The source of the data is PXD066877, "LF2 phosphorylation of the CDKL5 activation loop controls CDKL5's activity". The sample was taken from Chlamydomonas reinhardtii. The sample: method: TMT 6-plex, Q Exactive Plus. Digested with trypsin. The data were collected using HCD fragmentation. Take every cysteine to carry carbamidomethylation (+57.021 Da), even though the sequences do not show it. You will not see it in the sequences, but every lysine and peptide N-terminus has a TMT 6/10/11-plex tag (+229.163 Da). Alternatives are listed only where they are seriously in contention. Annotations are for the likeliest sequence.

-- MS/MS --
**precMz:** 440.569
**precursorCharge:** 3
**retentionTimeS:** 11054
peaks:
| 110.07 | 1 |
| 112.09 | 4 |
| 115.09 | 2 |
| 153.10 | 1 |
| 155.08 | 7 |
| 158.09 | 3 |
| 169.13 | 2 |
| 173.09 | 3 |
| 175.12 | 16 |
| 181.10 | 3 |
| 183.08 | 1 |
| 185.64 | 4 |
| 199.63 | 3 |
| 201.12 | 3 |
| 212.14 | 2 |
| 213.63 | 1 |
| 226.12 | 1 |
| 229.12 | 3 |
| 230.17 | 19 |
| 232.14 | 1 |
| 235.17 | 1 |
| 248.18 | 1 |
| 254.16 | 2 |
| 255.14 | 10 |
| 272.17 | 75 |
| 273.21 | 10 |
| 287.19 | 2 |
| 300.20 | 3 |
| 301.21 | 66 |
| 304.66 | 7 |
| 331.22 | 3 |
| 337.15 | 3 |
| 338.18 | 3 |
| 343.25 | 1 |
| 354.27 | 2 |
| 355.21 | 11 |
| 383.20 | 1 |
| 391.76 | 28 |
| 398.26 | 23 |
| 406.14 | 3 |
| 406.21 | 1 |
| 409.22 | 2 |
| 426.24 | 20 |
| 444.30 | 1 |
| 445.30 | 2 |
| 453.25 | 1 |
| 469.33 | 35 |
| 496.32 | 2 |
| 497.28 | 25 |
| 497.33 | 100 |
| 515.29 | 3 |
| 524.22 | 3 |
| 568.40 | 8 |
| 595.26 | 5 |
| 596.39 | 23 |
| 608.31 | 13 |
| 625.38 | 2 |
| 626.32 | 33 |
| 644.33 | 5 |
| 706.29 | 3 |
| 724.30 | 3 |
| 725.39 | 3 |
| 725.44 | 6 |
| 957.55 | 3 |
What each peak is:
112.09 imm. R-NH3
158.09 y1-NH3
175.12 y1
201.12 int(VE-CO)
213.63 y4-H3PO4++
229.12 int(VE)
230.17 intact tag
254.16 y2-H2O
255.14 y2-NH3
272.17 y2
273.21 a1
301.21 b1
355.21 y3-H3PO4
398.26 b2
426.24 y4-H3PO4
469.33 a3
497.28 y5-H3PO4
497.33 b3
524.22 y4
568.40 a4
595.26 y5
596.39 b4
626.32 y6-H3PO4
706.29 y6-H2O
724.30 y6
725.39 y7-H3PO4
First choice: APVVEAAT[Phospho]PR (confidence 99%)
Mods: phosphorylation on T8
Molecular formula: C52[13C]4H96N14[15N]O19P
Calculated mass: 1318.6849 Da
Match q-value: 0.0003
Protein: Abnormal spindle-like microcephaly-associated protein ASH domain-containing protein (CHLRE_07g354551v5, A0A2K3DLJ2)
Protein's organism: Chlamydomonas reinhardtii
Precursor neutral mass: 1318.685 Da